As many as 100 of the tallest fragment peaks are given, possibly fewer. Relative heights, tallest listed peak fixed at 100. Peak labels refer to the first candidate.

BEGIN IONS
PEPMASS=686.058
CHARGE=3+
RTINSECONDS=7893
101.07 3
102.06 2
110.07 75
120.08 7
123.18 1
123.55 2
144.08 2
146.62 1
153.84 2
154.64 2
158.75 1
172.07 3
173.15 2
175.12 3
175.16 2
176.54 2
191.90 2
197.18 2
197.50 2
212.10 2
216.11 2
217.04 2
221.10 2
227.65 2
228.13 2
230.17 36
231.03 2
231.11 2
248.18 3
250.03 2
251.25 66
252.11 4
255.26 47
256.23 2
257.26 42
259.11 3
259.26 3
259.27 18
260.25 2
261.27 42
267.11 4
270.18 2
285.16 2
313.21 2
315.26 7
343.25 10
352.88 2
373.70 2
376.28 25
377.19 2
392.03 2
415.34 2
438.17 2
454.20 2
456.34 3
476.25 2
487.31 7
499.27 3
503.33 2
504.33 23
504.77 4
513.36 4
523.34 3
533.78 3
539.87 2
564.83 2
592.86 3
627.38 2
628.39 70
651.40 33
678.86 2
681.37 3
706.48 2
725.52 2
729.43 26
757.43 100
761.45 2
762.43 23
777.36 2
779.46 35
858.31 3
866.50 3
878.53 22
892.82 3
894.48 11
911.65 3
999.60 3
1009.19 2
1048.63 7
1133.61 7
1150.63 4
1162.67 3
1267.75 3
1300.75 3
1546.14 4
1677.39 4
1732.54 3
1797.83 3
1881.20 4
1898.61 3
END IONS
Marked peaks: 376.28 y1 +K[+229.1629] | 504.33 y2 +Q | 651.40 y3 +F | 779.46 y4 +Q | 878.53 y5 +V | 1048.63 y7 +GL | 1162.67 y8 +N | 343.25 b1 +[+229.1629]-I | 456.34 b2 +L | 513.36 b3 +G | 628.39 b4 +D | 757.43 b5 +E | 894.48 b6 +H | 504.77 b7^2 +N | 487.31 y2-NH3 | 761.45 y4-H2O | 762.43 y4-NH3 | 315.26 a1 | 729.43 a5 | 866.50 a6 | 144.08 NG-CO internal | 172.07 NG internal | 228.13 VQ internal | 252.11 HN internal | 267.11 EH internal | 270.18 GLV internal | 285.16 NGL internal | 438.17 EHNG internal | 101.07 Q immonium | 102.06 E immonium | 110.07 H immonium | 120.08 F immonium | 230.17 whole tag
Peptide candidates:
1. [+229.1629]-ILGDEHNGLVQFQK[+229.1629] (prob. 0.99)
Modifications: a TMT 6/10/11-plex tag on the N-terminus and a TMT 6/10/11-plex tag on K14 | Chemical formula: C87[13C]8H152N22[15N]2O26 | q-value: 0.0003 | Species: Mytilus galloprovincialis | Residues the ladder does not order: G8-L9

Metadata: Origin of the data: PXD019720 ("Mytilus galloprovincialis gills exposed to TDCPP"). Sample organism: Mytilus galloprovincialis. The sample: run type: fraction series; material: gills; mixed conditions: control, solvent control (acetone) and TDCPP 10 µg/L at 7 and 28 days; extract: high pH reversed-phase peptide fraction; fraction: fraction 5. Proteins were digested with trypsin. Recorded on LTQ Orbitrap Elite.